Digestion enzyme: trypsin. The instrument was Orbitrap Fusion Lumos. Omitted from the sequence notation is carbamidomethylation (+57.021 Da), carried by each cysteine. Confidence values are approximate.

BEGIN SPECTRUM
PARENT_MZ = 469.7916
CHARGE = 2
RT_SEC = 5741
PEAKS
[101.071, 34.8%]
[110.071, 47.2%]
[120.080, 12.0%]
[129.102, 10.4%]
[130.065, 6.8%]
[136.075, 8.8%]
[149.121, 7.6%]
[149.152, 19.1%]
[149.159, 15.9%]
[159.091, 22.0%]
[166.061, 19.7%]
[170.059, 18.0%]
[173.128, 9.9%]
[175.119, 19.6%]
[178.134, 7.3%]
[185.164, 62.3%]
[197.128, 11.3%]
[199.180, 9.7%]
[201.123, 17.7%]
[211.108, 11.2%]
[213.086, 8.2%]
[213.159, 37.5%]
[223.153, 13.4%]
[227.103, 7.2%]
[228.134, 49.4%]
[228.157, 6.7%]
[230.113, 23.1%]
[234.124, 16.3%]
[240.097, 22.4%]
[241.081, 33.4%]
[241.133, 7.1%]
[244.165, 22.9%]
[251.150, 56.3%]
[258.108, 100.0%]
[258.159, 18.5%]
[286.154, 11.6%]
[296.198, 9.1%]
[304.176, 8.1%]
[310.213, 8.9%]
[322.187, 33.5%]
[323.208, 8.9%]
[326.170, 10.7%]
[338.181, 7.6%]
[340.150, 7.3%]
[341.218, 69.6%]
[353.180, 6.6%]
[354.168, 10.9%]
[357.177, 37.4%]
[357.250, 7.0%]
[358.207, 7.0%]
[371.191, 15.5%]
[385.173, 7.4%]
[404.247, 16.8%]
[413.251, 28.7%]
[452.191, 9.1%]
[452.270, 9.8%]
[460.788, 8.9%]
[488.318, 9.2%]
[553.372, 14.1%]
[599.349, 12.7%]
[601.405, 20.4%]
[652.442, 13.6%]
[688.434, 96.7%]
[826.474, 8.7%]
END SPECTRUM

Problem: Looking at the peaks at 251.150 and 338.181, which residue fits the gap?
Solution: The difference is 87.031, which corresponds to serine (S), residue mass 87.032.

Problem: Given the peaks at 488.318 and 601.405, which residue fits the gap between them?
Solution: The difference is 113.087, which corresponds to leucine or isoleucine (L/I), residue mass 113.084.

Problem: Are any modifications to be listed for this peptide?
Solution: None to report.

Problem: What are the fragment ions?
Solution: y1 +R 175.119, y4 +LSL 488.318, y5 +L 601.405, y6 +S 688.434, y7 2+ +H 413.251, b2 +LH 251.150, b3 +S 338.181, y3-NH3 358.207, y7-H2O 2+ 404.247, a2 223.153, precursor-H2O 2+ 460.788, immonium H 110.071

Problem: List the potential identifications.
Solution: LHSLLSLR
Match probability: 0.99
Other candidates: none

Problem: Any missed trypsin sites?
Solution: No missed sites.

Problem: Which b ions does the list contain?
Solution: b2 and b3.